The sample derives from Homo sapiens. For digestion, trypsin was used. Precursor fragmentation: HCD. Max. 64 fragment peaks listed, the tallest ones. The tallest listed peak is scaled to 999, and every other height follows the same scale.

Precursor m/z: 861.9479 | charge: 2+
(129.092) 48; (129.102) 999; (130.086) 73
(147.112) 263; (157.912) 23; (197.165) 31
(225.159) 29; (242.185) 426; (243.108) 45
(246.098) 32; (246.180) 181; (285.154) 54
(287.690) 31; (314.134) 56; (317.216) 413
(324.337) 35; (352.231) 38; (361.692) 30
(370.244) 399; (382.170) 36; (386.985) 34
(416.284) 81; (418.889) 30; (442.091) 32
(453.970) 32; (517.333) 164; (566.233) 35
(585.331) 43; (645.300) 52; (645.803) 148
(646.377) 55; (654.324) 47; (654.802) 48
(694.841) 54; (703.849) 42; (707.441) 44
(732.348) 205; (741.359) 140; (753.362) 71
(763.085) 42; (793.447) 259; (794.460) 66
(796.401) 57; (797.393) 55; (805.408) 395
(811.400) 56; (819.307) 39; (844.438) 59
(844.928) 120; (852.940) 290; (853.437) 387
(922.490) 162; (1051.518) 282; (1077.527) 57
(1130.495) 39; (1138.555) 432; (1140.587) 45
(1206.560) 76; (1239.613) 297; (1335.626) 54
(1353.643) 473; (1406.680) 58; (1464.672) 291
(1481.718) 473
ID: LKQNTSEQ(deam)FETVAVK 99%
PTMs: deamidation on Q8; Monoisotopic mass: 1721.8836 Da; Error: -1.4 ppm; Share of listed intensity explained: 86%; Cleavages seen: 14 of 14; Protein match: TGF-beta receptor type-2 (TGFBR2, P37173); Position in protein: 263-277; Species: Homo sapiens; Observed mass: 1721.881 Da
Marked peaks: 129.102: y1-H2O; 130.086: y1-NH3; 147.112: y1; 225.159: b2-NH3; 242.185: b2; 243.108: internal QN; 246.180: y2; 317.216: y3; 352.231: b3-H2O; 370.244: b3; 416.284: y4; 517.333: y5; 585.331: b5; 645.300: b11-H2O²⁺; 645.803: b11-NH3²⁺; 646.377: y6; 694.841: b12-H2O²⁺; 703.849: b12²⁺; 732.348: y13-H2O²⁺; 741.359: y13²⁺; 793.447: y7; 796.401: y14-H2O²⁺; 805.408: y14²⁺; 852.940: prec-H2O²⁺; 853.437: prec-NH3²⁺; 922.490: y8; 1051.518: y9; 1077.527: b9; 1138.555: y10; 1206.560: b10; 1239.613: y11; 1335.626: y12-H2O; 1353.643: y12; 1406.680: b12; 1464.672: y13-NH3; 1481.718: y13